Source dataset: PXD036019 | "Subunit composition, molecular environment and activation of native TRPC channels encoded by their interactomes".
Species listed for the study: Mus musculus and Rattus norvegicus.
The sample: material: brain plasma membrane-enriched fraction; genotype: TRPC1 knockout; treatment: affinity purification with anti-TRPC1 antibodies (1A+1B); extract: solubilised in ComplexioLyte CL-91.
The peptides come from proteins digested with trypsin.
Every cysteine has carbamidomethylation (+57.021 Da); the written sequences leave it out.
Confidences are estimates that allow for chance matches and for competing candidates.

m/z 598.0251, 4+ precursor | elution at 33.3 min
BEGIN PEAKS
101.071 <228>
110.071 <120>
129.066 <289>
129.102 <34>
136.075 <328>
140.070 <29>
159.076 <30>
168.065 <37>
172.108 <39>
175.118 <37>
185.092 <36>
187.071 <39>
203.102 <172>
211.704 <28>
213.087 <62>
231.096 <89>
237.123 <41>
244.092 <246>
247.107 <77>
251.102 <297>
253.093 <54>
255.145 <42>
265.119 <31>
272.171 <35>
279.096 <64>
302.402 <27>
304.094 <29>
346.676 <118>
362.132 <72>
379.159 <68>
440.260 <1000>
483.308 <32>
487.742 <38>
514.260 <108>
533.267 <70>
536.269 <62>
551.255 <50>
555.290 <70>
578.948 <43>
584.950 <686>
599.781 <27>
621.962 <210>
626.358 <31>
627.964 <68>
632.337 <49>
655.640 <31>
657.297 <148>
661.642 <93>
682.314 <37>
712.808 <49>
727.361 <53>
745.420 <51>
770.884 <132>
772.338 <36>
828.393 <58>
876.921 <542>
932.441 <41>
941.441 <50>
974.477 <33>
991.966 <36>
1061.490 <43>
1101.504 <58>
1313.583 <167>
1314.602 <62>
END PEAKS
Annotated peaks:
175.118 → y1
272.171 → y2
172.108 → y3++
440.260 → y4
555.290 → y5
346.676 → y6++
974.477 → y10
487.742 → y10++
536.269 → y11++
727.361 → y14++
770.884 → y15++
514.260 → y15+++
828.393 → y16++
876.921 → y17++
584.950 → y17+++
941.441 → y18++
627.964 → y18+++
991.966 → y19++
661.642 → y19+++
129.066 → b2
244.092 → b3
255.145 → y2-NH3
932.441 → y18-H2O++
101.071 → a2
159.076 → internal AD-CO
185.092 → internal SP
187.071 → internal AD
203.102 → internal TE-CO
213.087 → internal PD
231.096 → internal TE
237.123 → internal YT-CO
247.107 → internal YT-H2O
251.102 → internal DY-CO
253.093 → internal HD
265.119 → internal YT
279.096 → internal DY
682.314 → internal PDSPRE
110.071 → imm(H)
136.075 → imm(Y)
Possible sequences:
1) GADYTEPDSPREPPGGAHDPAPR (0.99)
Mods: none
Share of listed intensity explained: 79%
Backbone bonds with an ion: 16 of 22
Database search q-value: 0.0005
Protein: Voltage-dependent P/Q-type calcium channel subunit alpha-1A (Cacna1a, P97445)
Protein's organism: Mus musculus
Measured neutral mass: 2388.071 Da